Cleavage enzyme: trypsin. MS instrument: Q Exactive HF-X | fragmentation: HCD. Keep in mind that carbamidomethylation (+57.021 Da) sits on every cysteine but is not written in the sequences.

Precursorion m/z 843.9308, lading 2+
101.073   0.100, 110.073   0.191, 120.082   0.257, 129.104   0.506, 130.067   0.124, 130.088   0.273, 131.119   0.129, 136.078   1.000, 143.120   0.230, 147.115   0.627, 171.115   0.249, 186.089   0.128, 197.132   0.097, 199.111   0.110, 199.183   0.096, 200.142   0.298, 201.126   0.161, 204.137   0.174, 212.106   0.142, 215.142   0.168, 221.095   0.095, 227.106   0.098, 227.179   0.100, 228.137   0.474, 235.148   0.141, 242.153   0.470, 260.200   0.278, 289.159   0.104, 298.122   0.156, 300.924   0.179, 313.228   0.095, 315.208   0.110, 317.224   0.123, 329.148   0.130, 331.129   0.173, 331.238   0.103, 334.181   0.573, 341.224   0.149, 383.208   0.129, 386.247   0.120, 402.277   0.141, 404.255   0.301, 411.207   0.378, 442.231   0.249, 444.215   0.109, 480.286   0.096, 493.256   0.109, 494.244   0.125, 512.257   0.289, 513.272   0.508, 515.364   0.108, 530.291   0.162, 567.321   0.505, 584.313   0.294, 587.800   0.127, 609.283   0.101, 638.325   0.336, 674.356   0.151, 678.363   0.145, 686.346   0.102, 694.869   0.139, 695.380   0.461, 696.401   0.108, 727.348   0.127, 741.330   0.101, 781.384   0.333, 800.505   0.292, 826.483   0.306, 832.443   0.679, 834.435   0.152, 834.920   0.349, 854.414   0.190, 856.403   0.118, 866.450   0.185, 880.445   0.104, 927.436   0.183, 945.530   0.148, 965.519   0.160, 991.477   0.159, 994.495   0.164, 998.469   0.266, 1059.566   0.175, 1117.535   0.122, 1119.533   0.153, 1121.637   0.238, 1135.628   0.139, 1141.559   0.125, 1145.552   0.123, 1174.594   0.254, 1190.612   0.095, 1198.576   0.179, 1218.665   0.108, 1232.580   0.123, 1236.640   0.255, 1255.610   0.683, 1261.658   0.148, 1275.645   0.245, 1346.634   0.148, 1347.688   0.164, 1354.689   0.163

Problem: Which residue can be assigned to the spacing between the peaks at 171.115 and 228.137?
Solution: The gap comes to 57.022. The residue that fits is glycine (G), residue mass 57.021.

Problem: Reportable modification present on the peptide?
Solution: No, nothing to report.

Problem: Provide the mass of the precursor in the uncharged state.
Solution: From (m/z − 1.00728) × 2 we get 1685.847 Da.

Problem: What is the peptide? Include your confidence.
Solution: AVGLNSFAAEYAGMSAK
Match probability: 0.90
Other possibilities: nothing close

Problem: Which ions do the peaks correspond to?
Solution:
y1: 147.115
y5: 493.256
y7: 727.348
y8: 856.403
y9: 927.436
y10: 998.469
y11: 1145.552
y12: 1232.580
y13: 1346.634
b2: 171.115
b3: 228.137
b4: 341.224
y1-H2O: 129.104
y1-NH3: 130.088
y2-NH3: 201.126
a2: 143.120
a3: 200.142
a4: 313.228
prec-H2O++: 834.920
Imm-F: 120.082
Imm-Y: 136.078

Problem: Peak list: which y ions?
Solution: y1, y5, y7, y8, y9, y10, y11, y12 and y13.

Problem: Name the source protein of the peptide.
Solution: ABC transporter permease (RAK27_09335, A0AAW9JQB1, Carnobacterium maltaromaticum), residues 222 to 238.

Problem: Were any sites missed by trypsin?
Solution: It has none.

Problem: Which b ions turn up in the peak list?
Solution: b2, b3 and b4.